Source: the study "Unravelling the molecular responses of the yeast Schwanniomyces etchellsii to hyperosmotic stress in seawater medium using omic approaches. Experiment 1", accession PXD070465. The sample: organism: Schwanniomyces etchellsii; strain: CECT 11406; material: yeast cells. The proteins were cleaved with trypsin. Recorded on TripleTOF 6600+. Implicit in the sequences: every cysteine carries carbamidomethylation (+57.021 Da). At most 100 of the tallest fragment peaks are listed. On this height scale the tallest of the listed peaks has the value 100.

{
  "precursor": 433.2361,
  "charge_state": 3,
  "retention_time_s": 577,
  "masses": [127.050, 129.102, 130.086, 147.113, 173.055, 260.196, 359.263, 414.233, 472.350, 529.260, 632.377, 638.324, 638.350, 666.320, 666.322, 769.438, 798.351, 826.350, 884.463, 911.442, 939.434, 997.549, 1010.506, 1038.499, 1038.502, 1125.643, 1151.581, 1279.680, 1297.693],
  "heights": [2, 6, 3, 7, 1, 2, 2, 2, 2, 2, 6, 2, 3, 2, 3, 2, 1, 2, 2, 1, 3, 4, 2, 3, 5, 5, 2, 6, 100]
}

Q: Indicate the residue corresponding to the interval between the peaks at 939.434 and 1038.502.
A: The spacing comes out at 99.068. That corresponds to valine (V), residue mass 99.068.

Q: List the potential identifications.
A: {"GDKIDHCIVIK": "99%"}

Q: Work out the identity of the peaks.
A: 1297.693: prec | 147.113: y1 | 129.102: y1-H2O | 632.377: y5 | 1125.643: y9 | 1038.502: b9 | 997.549: y8 | 939.434: b8 | 130.086: y1-NH3 | 472.350: y4 | 638.324: a6 | 529.260: b5 | 826.350: b7 | 769.438: y6 | 414.233: b4 | 260.196: y2 | 1151.581: b10 | 1010.506: a9 | 666.320: b6 | 884.463: y7 | 359.263: y3 | 798.351: a7 | 911.442: a8 | 173.055: b2

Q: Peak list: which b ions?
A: b2, b4, b5, b6, b7, b8, b9 and b10.

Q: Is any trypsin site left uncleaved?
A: 1 altogether: after K3.